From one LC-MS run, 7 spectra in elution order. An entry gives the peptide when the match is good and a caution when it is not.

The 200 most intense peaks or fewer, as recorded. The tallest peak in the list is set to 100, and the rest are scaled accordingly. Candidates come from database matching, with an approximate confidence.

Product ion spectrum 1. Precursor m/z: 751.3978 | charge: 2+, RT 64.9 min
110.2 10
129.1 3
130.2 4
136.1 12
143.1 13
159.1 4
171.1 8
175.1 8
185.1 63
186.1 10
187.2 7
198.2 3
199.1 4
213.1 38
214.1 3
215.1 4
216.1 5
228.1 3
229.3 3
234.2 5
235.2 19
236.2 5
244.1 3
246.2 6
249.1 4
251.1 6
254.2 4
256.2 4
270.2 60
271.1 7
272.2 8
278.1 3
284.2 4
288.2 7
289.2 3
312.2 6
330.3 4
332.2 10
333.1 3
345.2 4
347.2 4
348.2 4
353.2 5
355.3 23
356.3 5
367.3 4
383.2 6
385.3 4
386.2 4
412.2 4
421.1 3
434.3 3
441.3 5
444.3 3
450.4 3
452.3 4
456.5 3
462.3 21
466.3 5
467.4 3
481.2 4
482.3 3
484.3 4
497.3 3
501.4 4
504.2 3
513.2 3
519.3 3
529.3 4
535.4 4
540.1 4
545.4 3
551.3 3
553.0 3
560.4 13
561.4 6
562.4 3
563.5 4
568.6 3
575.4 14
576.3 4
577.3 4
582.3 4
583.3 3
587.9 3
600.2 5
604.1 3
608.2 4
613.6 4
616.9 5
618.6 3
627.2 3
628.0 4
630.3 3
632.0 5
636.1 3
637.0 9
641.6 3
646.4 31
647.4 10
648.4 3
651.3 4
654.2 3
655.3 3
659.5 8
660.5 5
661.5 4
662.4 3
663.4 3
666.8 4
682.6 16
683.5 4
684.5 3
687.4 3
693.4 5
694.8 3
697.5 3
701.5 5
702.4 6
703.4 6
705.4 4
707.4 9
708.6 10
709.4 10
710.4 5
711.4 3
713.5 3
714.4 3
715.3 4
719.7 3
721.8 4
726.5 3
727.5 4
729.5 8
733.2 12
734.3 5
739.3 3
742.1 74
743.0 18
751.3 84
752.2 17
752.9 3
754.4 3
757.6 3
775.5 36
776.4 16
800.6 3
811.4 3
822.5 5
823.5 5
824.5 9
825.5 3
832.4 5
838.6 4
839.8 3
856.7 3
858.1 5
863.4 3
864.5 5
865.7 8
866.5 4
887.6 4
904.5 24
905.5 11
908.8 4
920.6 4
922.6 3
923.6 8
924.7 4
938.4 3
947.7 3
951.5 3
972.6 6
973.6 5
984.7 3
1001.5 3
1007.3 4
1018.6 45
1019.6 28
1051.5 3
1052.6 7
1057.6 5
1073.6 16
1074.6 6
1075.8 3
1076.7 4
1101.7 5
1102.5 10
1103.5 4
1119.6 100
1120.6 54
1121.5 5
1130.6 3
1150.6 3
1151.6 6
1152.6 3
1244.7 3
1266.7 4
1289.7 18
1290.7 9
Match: VIGITNEEAIS[Formyl]TAR
Match confidence: 0.85
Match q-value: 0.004; Precursor neutral mass: 1500.781 Da
Explained peaks: 175.1 is y(1); 246.2 is y(2); 347.2 is y(3); 462.3 is y(4); 575.4 is y(5); 646.4 is y(6); 775.5 is y(7); 904.5 is y(8); 1018.6 is y(9); 1119.6 is y(10); 560.4 is y(10)^2+; 1289.7 is y(12); 213.1 is b(2); 270.2 is b(3); 484.3 is b(5); 727.5 is b(7); 330.3 is y(3)-NH3; 1102.5 is y(10)-NH3; 466.3 is b(5)-H2O; 709.4 is b(7)-H2O; 185.1 is a(2); 355.3 is a(4); 742.1 is p-H2O^2+; 576.3 is y(5) isotope; 647.4 is y(6) isotope; 776.4 is y(7) isotope; 905.5 is y(8) isotope; 1019.6 is y(9) isotope; 1103.5 is y(10)-NH3 isotope; 1120.6 is y(10) isotope; 1290.7 is y(12) isotope

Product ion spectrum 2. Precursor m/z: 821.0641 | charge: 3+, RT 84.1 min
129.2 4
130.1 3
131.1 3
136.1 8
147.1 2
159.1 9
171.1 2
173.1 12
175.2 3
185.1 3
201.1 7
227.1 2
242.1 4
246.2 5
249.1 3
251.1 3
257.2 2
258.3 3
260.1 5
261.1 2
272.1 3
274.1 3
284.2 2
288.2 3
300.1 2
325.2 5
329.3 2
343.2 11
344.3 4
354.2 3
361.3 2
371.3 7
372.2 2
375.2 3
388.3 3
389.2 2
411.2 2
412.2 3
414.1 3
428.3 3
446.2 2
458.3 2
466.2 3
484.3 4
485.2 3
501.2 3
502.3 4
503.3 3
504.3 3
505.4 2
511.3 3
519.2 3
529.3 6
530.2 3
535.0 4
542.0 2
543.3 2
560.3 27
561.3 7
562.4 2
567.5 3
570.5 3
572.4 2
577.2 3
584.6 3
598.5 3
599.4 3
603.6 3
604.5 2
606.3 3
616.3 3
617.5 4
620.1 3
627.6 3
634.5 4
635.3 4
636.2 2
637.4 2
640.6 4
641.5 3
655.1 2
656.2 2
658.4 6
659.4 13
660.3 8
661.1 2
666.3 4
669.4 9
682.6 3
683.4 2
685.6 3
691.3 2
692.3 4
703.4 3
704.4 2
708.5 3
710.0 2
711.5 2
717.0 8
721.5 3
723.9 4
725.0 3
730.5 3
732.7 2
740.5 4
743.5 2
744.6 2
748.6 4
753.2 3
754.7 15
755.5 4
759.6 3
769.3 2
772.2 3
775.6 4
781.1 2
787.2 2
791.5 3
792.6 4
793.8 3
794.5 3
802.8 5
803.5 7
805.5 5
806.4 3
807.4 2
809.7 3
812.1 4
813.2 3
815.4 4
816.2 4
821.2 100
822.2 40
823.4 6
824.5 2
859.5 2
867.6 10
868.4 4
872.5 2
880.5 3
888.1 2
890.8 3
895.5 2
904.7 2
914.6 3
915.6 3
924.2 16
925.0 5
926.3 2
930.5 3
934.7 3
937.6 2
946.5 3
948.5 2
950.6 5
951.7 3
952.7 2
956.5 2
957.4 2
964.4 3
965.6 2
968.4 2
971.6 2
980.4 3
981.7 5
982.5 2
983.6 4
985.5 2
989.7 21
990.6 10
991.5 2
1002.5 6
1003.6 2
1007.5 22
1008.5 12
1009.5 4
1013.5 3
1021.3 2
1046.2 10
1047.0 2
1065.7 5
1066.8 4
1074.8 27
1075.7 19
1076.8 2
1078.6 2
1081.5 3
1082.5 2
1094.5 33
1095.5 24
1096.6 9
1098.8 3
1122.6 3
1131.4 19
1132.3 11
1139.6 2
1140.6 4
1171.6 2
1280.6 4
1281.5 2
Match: SIIGLMIESNIHEGNQSSEQPR with a sodium ion in place of a proton (+21.982 Da); the site is not settled
Match confidence: 0.90
Precursor neutral mass: 2460.170 Da
Explained peaks: 175.2 is y(1); 272.1 is y(2); 529.3 is y(4); 616.3 is y(5); 703.4 is y(6); 1002.5 is y(9); 759.6 is y(13)^2+; 802.8 is y(14)^2+; 867.6 is y(15)^2+; 924.2 is y(16)^2+; 989.7 is y(17)^2+; 1046.2 is y(18)^2+; 1074.8 is y(19)^2+; 1131.4 is y(20)^2+; 754.7 is y(20)^3+; 201.1 is b(2); 371.3 is b(4); 484.3 is b(5); 1171.6 is b(11); 730.5 is b(13)^2+; 173.1 is a(2); 343.2 is a(4) or y(6)-H2O^2+; 372.2 is b(4) isotope; 530.2 is y(4) isotope; 1003.6 is y(9) isotope

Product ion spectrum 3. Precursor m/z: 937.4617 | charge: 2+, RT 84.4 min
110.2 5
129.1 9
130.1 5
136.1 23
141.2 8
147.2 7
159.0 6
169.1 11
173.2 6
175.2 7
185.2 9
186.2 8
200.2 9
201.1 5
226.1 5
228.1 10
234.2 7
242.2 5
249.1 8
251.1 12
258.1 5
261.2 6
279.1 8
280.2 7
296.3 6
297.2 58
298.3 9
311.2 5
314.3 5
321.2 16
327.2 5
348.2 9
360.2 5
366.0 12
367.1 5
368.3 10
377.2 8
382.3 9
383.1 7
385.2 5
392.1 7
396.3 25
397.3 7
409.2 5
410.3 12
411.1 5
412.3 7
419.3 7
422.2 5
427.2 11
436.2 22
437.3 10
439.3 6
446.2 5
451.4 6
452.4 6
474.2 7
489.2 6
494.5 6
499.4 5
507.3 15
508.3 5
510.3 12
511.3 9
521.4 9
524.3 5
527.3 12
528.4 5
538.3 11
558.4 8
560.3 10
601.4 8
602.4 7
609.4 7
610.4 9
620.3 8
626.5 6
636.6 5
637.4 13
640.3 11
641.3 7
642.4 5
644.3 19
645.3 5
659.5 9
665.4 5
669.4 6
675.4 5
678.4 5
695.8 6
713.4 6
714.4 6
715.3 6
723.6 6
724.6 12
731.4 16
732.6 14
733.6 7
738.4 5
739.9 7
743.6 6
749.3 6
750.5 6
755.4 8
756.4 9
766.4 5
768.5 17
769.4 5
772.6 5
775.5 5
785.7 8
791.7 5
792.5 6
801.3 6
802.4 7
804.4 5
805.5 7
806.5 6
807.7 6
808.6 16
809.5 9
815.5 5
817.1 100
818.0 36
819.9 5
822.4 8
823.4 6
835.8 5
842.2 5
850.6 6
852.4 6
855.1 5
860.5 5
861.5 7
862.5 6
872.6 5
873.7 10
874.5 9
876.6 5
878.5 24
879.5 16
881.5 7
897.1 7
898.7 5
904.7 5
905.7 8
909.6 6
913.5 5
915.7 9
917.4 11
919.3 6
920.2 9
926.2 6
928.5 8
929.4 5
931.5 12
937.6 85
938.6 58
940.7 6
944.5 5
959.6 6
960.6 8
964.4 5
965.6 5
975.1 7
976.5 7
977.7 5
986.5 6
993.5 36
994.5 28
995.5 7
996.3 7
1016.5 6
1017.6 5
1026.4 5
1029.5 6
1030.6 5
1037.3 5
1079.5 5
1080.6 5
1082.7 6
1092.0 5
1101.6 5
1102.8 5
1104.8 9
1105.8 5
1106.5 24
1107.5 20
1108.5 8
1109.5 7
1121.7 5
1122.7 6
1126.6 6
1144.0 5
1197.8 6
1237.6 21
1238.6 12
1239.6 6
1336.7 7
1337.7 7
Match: AGLPAQVMIDFSHAN[Deamidated]SSK
Match confidence: 0.98
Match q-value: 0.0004; Precursor neutral mass: 1872.909 Da
Explained peaks: 147.2 is y(1); 234.2 is y(2); 321.2 is y(3); 436.2 is y(4); 507.3 is y(5); 644.3 is y(6); 731.4 is y(7); 878.5 is y(8); 993.5 is y(9); 1106.5 is y(10); 1237.6 is y(11); 1336.7 is y(12); 817.1 is y(15)^2+; 873.7 is y(16)^2+; 129.1 is b(2); 242.2 is b(3); 410.3 is b(5); 538.3 is b(6); 637.4 is b(7); 881.5 is b(9); 489.2 is y(5)-H2O; 714.4 is y(7)-NH3; 521.4 is b(6)-NH3; 620.3 is b(7)-NH3; 750.5 is b(8)-H2O; 1126.6 is b(11)-NH3; 311.2 is a(4); 382.3 is a(5); 510.3 is a(6); 609.4 is a(7); 768.5 is b(8) or y(14)^2+; 928.5 is p-H2O^2+; 508.3 is y(5) isotope; 645.3 is y(6) isotope; 879.5 is y(8) isotope; 994.5 is y(9) isotope; 1107.5 is y(10) isotope; 1238.6 is y(11) isotope; 1337.7 is y(12) isotope

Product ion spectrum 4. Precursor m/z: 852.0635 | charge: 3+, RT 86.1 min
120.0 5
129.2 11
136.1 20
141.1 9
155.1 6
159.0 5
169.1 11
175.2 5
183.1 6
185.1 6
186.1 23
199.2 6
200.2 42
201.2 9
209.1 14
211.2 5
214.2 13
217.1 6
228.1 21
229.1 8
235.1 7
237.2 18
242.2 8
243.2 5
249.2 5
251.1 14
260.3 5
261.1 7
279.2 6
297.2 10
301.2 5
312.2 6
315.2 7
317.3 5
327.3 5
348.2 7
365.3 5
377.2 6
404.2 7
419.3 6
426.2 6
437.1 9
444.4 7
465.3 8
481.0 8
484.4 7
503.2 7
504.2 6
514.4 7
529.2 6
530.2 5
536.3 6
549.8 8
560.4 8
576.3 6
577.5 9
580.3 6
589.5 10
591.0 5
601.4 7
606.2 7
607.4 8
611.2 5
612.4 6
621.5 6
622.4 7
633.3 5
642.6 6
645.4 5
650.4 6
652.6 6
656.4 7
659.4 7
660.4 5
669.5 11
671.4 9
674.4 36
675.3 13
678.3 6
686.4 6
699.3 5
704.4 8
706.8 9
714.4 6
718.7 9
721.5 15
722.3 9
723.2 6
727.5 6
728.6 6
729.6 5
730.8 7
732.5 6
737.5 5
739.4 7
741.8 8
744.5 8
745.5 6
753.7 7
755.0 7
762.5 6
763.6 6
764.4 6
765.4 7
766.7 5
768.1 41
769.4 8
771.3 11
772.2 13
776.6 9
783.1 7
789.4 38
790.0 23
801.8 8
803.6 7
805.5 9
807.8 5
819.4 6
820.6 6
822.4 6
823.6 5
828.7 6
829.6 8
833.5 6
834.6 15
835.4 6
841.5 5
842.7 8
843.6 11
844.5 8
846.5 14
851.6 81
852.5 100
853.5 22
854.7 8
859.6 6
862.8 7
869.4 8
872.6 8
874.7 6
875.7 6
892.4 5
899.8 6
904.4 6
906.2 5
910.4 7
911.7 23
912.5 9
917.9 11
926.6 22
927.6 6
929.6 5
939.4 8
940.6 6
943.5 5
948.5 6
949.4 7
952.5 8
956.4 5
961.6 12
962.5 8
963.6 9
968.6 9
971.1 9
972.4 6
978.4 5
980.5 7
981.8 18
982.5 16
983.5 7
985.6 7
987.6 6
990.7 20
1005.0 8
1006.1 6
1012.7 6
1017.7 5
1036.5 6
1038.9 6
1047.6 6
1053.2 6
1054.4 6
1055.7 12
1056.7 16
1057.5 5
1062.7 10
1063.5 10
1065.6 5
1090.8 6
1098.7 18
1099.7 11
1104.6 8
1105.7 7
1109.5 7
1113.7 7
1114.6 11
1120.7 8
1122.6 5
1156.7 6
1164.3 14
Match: NLSEMQFYVTQN[Deamidated]HGTEPPFTGR
Match confidence: 0.85
Lower-ranked matches: NLSEMQFYVTQ[Deamidated]NHGTEPPFTGR (0.10)
The site of the modification is ambiguous.
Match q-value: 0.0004; Precursor neutral mass: 2553.169 Da
Explained peaks, assuming the first: 175.2 is y(1); 577.5 is y(5); 674.4 is y(6); 803.6 is y(7); 904.4 is y(8); 961.6 is y(9); 1098.7 is y(10); 926.6 is y(16)^2+; 990.7 is y(17)^2+; 1120.7 is y(19)^2+; 1164.3 is y(20)^2+; 228.1 is b(2); 315.2 is b(3); 214.2 is y(2)-H2O; 200.2 is a(2); 671.4 is y(12)^2+ or b(11)^2+; 846.5 is p-H2O^3+; 120.0 is immonium F; 136.1 is immonium Y; 675.3 is y(6) isotope; 962.5 is y(9) isotope; 1099.7 is y(10) isotope

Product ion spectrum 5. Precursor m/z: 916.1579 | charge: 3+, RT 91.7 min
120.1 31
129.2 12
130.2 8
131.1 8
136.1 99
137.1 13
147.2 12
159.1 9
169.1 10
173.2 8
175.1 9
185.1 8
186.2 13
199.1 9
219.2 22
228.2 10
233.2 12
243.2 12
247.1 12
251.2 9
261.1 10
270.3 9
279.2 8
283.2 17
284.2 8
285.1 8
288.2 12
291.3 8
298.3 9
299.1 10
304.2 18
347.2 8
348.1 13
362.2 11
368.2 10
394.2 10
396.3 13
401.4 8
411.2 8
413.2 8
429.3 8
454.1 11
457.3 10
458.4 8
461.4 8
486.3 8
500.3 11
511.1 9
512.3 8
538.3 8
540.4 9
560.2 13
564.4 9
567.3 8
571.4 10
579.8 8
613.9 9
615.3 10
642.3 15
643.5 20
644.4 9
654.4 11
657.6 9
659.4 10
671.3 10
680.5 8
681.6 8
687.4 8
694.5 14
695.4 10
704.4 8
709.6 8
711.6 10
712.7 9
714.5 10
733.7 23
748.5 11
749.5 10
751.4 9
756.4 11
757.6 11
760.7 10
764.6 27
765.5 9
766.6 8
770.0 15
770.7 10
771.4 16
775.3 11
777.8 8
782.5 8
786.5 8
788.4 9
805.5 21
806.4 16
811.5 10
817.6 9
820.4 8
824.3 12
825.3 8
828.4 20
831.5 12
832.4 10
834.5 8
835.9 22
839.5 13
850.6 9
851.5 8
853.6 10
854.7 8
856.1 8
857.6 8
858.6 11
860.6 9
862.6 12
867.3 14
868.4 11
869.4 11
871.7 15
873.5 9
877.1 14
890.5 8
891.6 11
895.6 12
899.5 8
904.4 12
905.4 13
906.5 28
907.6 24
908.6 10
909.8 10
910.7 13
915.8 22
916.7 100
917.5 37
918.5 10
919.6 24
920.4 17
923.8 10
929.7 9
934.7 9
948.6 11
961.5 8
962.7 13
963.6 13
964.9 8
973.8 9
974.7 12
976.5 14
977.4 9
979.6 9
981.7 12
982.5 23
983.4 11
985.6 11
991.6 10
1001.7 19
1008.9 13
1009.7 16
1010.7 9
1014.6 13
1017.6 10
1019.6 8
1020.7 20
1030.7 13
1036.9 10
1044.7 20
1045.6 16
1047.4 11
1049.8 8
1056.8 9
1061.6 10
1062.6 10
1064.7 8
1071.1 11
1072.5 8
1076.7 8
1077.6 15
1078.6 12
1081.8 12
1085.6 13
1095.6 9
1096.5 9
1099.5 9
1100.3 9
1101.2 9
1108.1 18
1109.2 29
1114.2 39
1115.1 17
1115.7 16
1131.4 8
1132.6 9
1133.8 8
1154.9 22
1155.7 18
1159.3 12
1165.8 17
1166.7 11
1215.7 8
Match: FVGINQAGQVALLQTQGN[Deamidated]PDGHVILR
Match confidence: 0.50
Lower-ranked matches: FVGINQAGQVALLQTQ[Deamidated]GNPDGHVILR (0.35); FVGINQAGQVALLQ[Deamidated]TQGNPDGHVILR (0.05)
The site of the modification is ambiguous.
Precursor neutral mass: 2745.452 Da
Explained peaks, assuming the first: 175.1 is y(1); 288.2 is y(2); 401.4 is y(3); 500.3 is y(4); 694.5 is y(6); 906.5 is y(8); 831.5 is y(15)^2+; 1044.7 is y(20)^2+; 1165.8 is y(22)^2+; 834.5 is y(24)^3+; 247.1 is b(2); 304.2 is b(3); 659.4 is b(6); 1014.6 is b(10); 1085.6 is b(11); 709.6 is y(13)-H2O^2+; 120.1 is immonium F

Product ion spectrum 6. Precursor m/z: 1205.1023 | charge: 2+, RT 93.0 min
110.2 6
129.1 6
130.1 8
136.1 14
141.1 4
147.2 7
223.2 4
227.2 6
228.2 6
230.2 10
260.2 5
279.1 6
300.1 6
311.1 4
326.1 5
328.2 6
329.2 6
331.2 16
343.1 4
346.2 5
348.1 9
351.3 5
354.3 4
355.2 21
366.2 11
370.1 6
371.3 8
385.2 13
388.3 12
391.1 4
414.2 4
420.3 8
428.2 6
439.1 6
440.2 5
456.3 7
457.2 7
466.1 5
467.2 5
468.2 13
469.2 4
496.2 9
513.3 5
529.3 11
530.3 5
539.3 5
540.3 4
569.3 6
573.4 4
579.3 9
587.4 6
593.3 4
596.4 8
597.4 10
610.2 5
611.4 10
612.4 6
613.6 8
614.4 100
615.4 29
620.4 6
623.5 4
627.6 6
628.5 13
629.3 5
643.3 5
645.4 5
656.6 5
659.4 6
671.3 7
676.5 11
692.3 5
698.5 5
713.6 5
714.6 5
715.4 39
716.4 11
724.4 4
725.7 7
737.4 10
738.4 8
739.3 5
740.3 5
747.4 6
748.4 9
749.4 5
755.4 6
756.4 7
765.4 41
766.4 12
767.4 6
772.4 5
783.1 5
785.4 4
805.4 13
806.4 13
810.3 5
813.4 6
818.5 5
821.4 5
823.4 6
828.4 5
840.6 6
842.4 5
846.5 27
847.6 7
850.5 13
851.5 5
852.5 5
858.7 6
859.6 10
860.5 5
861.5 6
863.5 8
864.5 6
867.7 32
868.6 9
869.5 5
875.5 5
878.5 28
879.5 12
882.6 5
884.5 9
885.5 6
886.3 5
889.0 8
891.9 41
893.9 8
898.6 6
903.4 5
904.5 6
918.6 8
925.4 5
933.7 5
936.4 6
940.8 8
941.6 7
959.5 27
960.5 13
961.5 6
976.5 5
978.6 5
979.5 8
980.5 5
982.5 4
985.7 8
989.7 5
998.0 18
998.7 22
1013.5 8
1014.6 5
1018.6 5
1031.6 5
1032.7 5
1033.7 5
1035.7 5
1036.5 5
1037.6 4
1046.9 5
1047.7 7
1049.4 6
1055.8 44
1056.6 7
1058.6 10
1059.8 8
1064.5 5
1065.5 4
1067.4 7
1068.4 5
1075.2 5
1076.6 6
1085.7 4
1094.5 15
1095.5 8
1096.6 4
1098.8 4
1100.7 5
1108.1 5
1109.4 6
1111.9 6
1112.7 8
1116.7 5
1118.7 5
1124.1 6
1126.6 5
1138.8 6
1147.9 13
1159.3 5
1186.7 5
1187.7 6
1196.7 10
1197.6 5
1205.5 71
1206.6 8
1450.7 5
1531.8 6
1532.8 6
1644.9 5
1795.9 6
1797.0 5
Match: DALN[Deamidated]NVHITDEQVLMTPEQLK
Match confidence: 0.80
Lower-ranked matches: DALNN[Deamidated]VHITDEQVLMTPEQLK (0.20)
The site of the modification is ambiguous.
Precursor neutral mass: 2408.190 Da
Explained peaks, assuming the first: 147.2 is y(1); 260.2 is y(2); 388.3 is y(3); 614.4 is y(5); 715.4 is y(6); 846.5 is y(7); 959.5 is y(8); 1058.6 is y(9); 1186.7 is y(10); 1531.8 is y(13); 1644.9 is y(14); 891.9 is y(15)^2+; 998.0 is y(17)^2+; 1055.8 is y(18)^2+; 1147.9 is y(20)^2+; 529.3 is b(5); 628.5 is b(6); 765.4 is b(7); 878.5 is b(8); 979.5 is b(9); 1094.5 is b(10); 676.5 is b(12)^2+; 1450.7 is b(13); 1795.9 is b(16); 130.1 is y(1)-NH3; 371.3 is y(3)-NH3; 596.4 is y(5)-H2O; 597.4 is y(5)-NH3; 610.2 is b(6)-H2O; 611.4 is b(6)-NH3; 747.4 is b(7)-H2O; 748.4 is b(7)-NH3; 861.5 is b(8)-NH3; 737.4 is a(7); 850.5 is a(8); 530.3 is b(5) isotope; 615.4 is y(5) isotope; 629.3 is b(6) isotope; 716.4 is y(6) isotope; 749.4 is b(7)-NH3 isotope; 847.6 is y(7) isotope; 879.5 is b(8) isotope; 960.5 is y(8) isotope; 980.5 is b(9) isotope; 1059.8 is y(9) isotope; 1095.5 is b(10) isotope; 1532.8 is y(13) isotope; 1797.0 is b(16) isotope

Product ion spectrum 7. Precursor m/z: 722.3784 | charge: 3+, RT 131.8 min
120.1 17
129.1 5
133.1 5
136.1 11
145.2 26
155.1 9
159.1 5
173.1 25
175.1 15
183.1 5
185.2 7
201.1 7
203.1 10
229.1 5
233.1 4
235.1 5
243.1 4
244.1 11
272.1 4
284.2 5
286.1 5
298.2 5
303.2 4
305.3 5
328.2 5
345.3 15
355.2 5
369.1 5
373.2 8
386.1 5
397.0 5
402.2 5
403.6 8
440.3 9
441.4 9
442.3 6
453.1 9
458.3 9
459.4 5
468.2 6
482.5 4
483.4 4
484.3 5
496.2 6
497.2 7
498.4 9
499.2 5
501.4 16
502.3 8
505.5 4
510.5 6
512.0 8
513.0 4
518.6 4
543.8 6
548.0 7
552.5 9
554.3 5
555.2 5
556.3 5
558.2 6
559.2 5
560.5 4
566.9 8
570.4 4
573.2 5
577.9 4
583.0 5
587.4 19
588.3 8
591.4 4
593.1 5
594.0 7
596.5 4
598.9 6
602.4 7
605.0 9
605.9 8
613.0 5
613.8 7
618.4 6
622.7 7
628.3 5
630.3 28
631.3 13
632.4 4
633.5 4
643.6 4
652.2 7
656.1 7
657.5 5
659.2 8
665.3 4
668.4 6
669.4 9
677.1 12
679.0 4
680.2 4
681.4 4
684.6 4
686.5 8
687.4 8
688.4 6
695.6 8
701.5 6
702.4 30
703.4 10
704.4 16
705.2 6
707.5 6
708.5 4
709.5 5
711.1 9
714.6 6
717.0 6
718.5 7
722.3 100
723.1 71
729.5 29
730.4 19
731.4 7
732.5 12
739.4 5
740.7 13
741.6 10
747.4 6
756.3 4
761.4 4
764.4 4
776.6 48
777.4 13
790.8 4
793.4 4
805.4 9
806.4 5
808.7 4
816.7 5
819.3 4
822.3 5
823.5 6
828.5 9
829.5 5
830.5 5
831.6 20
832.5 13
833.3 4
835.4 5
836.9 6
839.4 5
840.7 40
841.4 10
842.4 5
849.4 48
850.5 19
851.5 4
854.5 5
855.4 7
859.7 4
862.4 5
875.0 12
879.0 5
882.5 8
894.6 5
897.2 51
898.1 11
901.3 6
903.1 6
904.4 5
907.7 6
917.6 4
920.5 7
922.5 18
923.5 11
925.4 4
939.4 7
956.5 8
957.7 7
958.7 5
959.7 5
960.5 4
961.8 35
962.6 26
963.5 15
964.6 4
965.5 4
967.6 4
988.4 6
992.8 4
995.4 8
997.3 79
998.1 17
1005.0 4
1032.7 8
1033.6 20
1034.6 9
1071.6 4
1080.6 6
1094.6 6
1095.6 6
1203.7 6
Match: no peptide assigned
Precursor neutral mass: 2164.113 Da

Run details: Digestion of the proteins employed trypsin. Fragmentation by HCD; spectra measured on Orbitrap Fusion. MS2 resolution: low (0.5 m/z tolerance).